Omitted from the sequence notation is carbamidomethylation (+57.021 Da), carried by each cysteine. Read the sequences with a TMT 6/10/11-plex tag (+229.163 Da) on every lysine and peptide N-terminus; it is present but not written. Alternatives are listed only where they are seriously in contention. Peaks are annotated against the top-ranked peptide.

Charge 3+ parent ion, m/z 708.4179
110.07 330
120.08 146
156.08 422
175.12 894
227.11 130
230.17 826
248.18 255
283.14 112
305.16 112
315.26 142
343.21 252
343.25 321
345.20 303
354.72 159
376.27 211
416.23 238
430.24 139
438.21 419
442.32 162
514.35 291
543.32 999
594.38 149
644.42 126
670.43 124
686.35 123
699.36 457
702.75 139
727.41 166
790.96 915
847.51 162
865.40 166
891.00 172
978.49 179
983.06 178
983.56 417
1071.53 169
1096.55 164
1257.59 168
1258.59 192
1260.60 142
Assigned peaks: y1 +R (175.12), y4 +PSA (430.24), y5 +L (543.32), y10 (1096.55), y11^2 +K (727.41), y14^2 +VVE (891.00), b1 +I (343.25), b2 +V (442.32), b4 +VE (670.43), b5^2 +K (514.35), b10^2 (790.96), b11^2 +L (847.51), a1 (315.26), precursor-NH3^3 (702.75), Imm-H (110.07), Imm-F (120.08), intact tag (230.17)
Best match: IVVEKPFGHDLPSAR
Match confidence: firm, 99%
Other candidates: nothing close
Chemical formula: C92[13C]8H161N23[15N]2O25 | Calculated mass: 2122.2305 Da | Matched intensity: 55% | Bond coverage: 7 of 14 | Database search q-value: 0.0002 | Species: Oceanidesulfovibrio marinus | Neutral mass: 2122.232 Da | Residues whose order the peaks leave open: V3-E4, P6-D10, P12-A14

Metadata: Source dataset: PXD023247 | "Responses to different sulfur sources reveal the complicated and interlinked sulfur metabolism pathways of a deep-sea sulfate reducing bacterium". Organism of origin: Oceanidesulfovibrio marinus. Experimental condition: run type: fraction series; strain: CS1; material: cells. Enzyme used for proteolysis: trypsin. Tandem mass spectra were obtained on Q Exactive Plus by means of HCD fragmentation.